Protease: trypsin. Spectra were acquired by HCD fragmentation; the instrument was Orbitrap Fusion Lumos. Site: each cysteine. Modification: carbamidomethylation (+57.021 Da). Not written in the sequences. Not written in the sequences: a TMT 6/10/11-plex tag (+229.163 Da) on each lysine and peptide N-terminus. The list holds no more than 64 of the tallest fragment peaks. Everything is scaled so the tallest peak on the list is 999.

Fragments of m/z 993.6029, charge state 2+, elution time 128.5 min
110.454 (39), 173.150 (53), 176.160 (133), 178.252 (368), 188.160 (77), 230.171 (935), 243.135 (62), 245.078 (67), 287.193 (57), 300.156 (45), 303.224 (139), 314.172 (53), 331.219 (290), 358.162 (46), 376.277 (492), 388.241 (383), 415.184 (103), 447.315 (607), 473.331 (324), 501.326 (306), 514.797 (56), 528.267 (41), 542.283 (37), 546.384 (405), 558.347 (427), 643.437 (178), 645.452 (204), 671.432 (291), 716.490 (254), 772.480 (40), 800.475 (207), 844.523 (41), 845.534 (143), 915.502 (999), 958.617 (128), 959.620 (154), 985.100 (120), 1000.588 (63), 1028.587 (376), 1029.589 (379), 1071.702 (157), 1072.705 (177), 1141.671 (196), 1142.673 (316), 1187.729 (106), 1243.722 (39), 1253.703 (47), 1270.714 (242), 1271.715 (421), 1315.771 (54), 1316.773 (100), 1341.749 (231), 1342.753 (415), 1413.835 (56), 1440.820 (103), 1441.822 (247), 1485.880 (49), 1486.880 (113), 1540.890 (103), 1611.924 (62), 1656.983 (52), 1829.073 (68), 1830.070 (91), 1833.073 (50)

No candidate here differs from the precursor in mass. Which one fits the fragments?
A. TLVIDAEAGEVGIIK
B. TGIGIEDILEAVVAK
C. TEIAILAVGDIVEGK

B = TGIGIEDILEAVVAK. Matches among the b and y ions: 2 for A, 22 for B and 3 for C.

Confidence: confident
Assignments: 230.171 (whole tag), 243.135 (internal-IE), 245.078 (internal-ED), 300.156 (internal-GIE), 303.224 (a1), 314.172 (internal-LEA), 331.219 (b1), 358.162 (internal-IED), 376.277 (y1), 388.241 (b2), 415.184 (internal-GIED), 447.315 (y2), 473.331 (a3), 501.326 (b3), 546.384 (y3), 558.347 (b4), 643.437 (a5), 645.452 (y4), 671.432 (b5), 716.490 (y5), 772.480 (a6), 800.475 (b6), 845.534 (y6), 915.502 (b7), 958.617 (y7), 959.620 (y7 iso1), 1000.588 (a8), 1028.587 (b8), 1029.589 (b8 iso1), 1071.702 (y8), 1072.705 (y8 iso1), 1141.671 (b9), 1270.714 (b10), 1315.771 (y10), 1341.749 (b11), 1440.820 (b12), 1485.880 (y12)